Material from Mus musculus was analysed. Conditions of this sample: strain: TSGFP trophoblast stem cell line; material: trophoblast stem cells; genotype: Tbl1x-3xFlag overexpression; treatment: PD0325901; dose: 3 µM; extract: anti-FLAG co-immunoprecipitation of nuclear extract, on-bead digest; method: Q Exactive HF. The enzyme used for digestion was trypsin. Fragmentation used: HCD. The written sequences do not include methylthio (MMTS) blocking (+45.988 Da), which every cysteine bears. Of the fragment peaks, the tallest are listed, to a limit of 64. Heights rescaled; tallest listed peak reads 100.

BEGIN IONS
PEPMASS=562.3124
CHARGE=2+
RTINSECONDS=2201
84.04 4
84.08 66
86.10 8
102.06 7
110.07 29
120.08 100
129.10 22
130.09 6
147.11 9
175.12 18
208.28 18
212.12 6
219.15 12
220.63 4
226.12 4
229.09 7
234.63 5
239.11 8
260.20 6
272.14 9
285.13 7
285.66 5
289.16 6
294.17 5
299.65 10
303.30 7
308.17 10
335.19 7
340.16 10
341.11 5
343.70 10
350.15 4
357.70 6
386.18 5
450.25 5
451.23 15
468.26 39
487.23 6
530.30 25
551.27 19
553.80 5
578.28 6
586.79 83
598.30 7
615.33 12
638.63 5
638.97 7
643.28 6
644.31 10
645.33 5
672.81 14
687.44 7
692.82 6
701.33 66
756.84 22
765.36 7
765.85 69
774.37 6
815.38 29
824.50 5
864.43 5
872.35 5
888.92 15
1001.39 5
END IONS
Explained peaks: 147.11 = y1 +K, 260.20 = y2 +L, 687.44 = y6, 824.50 = y7 +H, 229.09 = b2 +NN, 765.36 = b7, 864.43 = b8 +V, 129.10 = y1-18, 130.09 = y1-17, 272.14 = a3, 553.80 = precursor-17^2, 84.04 = imm Q-17, 84.08 = imm K-17, 86.10 = imm L/I, 110.07 = imm H
Best candidate: NNAHSIQVLK (good, 90%)
Modified residues: none
Chemical formula: C48H82N16O15
Precursor error: -3.8 ppm
Intensity explained: 20%
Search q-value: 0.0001
Protein's organism: Mus musculus
Measured neutral mass: 1122.610 Da
Residues the ladder does not order: S5-Q7